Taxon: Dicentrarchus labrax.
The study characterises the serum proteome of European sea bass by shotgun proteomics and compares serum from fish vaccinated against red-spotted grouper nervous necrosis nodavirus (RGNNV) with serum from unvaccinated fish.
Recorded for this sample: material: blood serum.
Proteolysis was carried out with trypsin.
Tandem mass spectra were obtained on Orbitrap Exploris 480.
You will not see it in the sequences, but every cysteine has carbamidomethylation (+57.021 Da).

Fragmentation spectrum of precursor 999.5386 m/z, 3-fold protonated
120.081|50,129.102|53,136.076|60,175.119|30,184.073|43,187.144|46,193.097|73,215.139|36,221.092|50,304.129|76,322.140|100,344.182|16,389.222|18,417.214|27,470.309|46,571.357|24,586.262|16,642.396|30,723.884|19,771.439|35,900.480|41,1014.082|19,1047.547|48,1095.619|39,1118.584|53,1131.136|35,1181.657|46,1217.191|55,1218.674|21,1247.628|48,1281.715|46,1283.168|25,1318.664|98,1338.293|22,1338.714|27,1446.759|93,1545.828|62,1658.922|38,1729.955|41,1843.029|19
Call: GYTLEATAYALLALVKAEAFEEATPVVR (very high, 99%)
Modified residues: none | Formula: C138H218N32O42 | Theoretical neutral mass: 2995.5906 Da | Cleavages seen: 21 of 27 | Protein's organism: Dicentrarchus labrax | Neutral mass: 2995.594 Da | Order not fixed by the main ion series: G1-Y2, L4-A6, A10-L11, P25-V27
Marked peaks: 175.119 = y1; 470.309 = y4; 571.357 = y5; 642.396 = y6; 771.439 = y7; 900.480 = y8; 1047.547 = y9; 1118.584 = y10; 1247.628 = y11; 1318.664 = y12; 1446.759 = y13; 723.884 = y13++; 1545.828 = y14; 1658.922 = y15; 1729.955 = y16; 1843.029 = y17; 1014.082 = y19++; 1095.619 = y20++; 1131.136 = y21++; 1181.657 = y22++; 221.092 = b2; 322.140 = b3; 304.129 = b3-H2O; 417.214 = b4-H2O; 193.097 = a2; 187.144 = int TL-CO; 215.139 = int TL; 344.182 = int TLE; 120.081 = Imm-F; 136.076 = Imm-Y